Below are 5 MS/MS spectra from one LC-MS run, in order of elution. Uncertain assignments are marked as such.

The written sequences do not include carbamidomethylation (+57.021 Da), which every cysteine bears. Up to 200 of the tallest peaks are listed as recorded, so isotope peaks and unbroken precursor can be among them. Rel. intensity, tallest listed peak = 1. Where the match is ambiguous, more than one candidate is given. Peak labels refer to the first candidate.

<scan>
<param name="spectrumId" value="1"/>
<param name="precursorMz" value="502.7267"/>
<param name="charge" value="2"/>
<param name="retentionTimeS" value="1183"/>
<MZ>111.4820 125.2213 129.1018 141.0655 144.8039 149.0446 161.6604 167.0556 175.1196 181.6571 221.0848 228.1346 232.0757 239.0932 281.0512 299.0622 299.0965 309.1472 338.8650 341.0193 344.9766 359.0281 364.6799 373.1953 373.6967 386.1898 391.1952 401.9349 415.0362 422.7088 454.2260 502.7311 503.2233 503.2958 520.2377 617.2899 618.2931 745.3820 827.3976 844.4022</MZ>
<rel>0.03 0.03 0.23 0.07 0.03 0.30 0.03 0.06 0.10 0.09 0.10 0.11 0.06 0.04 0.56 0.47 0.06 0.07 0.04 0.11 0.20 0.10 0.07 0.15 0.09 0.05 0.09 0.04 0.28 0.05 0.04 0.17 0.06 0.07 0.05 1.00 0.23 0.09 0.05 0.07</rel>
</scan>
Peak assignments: no assignments
First choice: none found

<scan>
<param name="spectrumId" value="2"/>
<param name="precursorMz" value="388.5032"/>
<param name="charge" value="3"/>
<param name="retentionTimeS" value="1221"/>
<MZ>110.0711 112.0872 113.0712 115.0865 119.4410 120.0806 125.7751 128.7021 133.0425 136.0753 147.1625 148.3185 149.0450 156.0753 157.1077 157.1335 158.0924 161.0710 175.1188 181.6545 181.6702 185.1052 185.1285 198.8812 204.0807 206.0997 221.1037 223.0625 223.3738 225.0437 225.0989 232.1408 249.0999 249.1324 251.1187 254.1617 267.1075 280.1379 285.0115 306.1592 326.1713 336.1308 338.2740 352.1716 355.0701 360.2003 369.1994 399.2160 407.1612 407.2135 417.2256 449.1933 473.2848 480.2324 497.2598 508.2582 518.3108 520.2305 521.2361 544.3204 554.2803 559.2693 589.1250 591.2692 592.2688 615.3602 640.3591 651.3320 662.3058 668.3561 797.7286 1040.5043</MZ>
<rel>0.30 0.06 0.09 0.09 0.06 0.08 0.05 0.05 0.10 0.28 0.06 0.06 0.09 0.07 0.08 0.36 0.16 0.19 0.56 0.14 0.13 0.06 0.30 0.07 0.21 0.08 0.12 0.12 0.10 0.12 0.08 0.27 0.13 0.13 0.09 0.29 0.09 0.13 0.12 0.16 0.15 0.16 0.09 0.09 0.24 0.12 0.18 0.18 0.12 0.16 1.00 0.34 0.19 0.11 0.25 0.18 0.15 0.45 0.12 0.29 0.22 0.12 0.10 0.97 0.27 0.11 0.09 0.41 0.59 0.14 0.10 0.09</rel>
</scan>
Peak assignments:
110.0711  H immonium
112.0872  R-NH3 immonium
133.0425  C(cam) immonium
157.1077  y1-H2O
158.0924  y1-NH3
175.1188  y1
249.0999  b2-H2O
267.1075  b2
306.1592  y2
336.1308  b3-H2O
407.1612  b4-H2O
407.2135  y3
449.1933  y8++
508.2582  y4
First choice: EHSAACTTMR
Reliability: good, 85%
Alternatives: other [speculative, 15%]
Theoretical neutral mass: 1162.4859 Da; Explained intensity: 19%; Order taken from the database: E1-H2, S3-C6
Likely interfering peptide: RPYPPGQHGR [z=3] - y2 232.1408, b2 254.1617, y3 369.1994, b3 417.2256, y4 497.2598, y5 554.2803, y6 651.3320

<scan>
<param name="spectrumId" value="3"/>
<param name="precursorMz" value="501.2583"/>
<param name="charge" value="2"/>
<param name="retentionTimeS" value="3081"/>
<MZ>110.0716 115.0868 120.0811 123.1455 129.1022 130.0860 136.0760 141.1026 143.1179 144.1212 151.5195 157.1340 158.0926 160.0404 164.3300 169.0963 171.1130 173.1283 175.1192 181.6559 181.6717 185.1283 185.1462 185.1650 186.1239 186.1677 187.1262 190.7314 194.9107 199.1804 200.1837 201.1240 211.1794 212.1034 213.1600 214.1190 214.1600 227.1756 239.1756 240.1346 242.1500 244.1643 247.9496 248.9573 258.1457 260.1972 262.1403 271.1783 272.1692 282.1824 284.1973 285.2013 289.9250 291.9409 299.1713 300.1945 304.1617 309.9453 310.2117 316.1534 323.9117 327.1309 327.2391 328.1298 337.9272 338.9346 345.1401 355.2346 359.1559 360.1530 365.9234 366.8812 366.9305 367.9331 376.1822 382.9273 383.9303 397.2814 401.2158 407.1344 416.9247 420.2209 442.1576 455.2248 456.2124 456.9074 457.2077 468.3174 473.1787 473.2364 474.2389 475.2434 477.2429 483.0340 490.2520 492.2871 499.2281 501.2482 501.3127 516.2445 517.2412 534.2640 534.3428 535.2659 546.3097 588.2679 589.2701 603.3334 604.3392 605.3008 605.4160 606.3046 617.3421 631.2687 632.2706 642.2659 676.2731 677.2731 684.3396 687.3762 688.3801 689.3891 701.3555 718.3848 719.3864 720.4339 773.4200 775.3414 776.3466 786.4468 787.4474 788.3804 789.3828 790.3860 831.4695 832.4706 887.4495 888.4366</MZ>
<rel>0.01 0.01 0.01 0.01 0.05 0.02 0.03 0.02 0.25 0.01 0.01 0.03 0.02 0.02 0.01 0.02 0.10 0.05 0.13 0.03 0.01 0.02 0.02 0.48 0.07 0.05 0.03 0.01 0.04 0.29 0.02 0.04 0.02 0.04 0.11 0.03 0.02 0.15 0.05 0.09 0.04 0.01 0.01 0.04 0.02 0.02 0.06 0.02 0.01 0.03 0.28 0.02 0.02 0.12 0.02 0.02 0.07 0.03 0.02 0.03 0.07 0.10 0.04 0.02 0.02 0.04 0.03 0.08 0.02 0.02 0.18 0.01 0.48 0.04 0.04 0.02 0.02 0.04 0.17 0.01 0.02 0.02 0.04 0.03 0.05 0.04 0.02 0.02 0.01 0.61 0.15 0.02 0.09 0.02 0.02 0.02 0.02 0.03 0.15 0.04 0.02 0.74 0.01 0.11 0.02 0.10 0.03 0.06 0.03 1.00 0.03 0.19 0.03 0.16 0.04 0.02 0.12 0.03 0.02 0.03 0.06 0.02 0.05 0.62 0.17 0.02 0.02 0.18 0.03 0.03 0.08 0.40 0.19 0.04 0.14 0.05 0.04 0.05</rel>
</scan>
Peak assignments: no assignments
First choice: unknown
Seems to contain ions of: GIILAGGSGTR [z=2] - b2 171.1130, y1 175.1192, b3 284.1973, b4 397.2814, y4 420.2209, b5 468.3174, y5 477.2429, y6 534.2640, y7 605.3008, y8 718.3848, y9 831.4695

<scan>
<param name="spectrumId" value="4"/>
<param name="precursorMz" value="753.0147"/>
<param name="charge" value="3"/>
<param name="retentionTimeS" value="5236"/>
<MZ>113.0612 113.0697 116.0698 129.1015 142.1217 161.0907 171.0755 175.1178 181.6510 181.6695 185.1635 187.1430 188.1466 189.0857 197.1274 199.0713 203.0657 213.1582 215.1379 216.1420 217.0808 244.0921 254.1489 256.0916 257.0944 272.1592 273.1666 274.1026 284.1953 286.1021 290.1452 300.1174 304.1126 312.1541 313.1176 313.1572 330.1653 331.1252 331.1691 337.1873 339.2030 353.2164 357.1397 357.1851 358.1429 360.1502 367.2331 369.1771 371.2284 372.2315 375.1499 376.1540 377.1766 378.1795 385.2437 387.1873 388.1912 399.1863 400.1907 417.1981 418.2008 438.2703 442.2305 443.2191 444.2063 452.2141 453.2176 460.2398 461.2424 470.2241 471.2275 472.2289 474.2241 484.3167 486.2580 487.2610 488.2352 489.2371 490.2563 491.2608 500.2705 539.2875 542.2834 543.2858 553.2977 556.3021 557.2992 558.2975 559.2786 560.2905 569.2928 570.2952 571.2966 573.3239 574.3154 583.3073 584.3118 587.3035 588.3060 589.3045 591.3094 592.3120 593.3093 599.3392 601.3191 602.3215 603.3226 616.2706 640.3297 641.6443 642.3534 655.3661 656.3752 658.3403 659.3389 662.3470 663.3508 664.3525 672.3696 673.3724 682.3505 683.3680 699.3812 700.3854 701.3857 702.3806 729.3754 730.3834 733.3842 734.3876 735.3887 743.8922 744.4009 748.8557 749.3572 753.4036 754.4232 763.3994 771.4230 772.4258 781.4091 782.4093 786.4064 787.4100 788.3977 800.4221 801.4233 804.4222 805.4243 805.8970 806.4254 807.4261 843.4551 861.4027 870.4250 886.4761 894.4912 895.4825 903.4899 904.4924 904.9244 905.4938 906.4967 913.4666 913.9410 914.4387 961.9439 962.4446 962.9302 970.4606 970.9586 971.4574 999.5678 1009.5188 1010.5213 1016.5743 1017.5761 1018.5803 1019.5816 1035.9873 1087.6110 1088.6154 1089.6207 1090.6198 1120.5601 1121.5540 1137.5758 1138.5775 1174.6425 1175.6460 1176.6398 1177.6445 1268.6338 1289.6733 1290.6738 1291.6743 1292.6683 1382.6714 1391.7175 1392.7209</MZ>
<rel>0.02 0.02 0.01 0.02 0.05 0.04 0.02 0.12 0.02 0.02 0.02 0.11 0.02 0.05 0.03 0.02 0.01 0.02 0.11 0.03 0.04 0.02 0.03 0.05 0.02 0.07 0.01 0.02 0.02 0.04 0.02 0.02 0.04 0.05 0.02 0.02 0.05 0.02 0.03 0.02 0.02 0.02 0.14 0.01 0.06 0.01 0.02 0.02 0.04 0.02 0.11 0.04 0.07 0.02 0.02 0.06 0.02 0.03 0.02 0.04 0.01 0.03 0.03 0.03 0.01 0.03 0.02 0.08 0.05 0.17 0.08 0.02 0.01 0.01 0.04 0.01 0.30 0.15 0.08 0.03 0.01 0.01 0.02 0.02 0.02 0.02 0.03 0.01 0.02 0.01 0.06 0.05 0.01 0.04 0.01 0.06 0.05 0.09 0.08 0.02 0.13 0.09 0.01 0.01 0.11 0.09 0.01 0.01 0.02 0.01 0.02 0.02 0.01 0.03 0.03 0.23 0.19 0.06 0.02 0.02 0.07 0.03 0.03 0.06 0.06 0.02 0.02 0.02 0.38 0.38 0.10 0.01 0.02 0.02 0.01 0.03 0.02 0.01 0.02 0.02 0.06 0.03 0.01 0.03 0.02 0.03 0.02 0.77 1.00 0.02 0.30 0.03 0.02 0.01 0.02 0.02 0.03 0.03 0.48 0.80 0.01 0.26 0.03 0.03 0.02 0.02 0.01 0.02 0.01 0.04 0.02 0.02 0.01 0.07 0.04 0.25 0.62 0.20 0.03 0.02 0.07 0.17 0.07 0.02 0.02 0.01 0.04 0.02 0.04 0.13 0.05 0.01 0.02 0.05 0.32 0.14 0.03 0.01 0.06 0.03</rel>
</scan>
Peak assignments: no assignments
First choice: not identified
Seems to contain ions of: ITDSALVAAATLSDR [z=2] - y1 175.1178, b2 215.1379, y2 290.1452, b3 330.1653, y3 377.1766, b4 417.1981, b5 488.2352, y5 591.3094, b6 601.3191, y6 662.3470, b7 700.3854, y7 733.3842, b8 771.4230, y8 804.4222, y9 903.4899, y10 1016.5743, y11 1087.6110, y12 1174.6425, y13 1289.6733

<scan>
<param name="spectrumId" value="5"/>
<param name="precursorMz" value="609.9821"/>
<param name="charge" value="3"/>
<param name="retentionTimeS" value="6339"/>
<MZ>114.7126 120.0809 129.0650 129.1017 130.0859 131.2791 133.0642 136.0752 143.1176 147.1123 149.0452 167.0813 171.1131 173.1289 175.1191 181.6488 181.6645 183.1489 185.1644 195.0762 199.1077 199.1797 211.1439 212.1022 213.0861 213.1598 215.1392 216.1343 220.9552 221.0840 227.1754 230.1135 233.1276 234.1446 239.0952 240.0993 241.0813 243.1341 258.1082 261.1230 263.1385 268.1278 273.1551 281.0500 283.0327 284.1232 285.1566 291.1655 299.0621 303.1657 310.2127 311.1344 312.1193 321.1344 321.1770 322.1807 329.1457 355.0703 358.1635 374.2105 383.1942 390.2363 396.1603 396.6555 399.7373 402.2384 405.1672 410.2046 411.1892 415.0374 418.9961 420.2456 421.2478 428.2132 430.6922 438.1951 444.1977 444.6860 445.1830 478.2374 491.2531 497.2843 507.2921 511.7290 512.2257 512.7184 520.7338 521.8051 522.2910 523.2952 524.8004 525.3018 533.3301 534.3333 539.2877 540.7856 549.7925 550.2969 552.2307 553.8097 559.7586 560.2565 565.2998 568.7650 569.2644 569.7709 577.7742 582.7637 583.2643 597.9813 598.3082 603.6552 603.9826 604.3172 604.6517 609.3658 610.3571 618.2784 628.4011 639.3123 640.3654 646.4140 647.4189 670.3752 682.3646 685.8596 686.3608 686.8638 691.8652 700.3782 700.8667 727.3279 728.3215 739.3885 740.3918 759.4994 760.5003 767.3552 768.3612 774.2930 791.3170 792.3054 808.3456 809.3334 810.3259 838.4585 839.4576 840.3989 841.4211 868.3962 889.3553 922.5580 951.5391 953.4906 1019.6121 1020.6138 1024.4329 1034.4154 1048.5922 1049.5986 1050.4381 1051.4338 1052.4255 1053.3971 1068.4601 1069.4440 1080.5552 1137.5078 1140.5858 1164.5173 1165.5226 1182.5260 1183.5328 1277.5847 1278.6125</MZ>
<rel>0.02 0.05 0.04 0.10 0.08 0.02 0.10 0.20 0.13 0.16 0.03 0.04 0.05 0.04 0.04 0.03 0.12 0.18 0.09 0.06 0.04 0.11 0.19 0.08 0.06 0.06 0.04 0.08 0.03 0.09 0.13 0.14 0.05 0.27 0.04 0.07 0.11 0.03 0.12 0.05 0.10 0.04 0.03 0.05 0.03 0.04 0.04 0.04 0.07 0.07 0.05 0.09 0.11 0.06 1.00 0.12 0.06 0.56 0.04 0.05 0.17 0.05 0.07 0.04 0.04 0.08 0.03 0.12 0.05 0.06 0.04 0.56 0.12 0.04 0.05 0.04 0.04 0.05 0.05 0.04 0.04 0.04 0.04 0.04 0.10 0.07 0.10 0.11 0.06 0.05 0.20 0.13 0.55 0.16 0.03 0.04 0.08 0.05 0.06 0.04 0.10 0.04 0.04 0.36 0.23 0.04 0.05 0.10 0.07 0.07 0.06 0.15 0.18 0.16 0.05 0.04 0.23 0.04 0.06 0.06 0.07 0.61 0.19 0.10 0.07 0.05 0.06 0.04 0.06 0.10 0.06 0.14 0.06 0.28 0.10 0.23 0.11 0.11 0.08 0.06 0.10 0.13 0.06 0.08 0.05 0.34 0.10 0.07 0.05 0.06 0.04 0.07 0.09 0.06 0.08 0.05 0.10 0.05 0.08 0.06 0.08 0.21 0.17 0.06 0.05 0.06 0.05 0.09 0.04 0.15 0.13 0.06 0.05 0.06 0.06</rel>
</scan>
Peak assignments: no assignments
First choice: no confident match

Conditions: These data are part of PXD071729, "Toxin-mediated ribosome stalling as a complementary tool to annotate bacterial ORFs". Derived from Mycobacterium tuberculosis H37Rv. Digestion of the proteins employed trypsin. Recorded on Orbitrap Eclipse.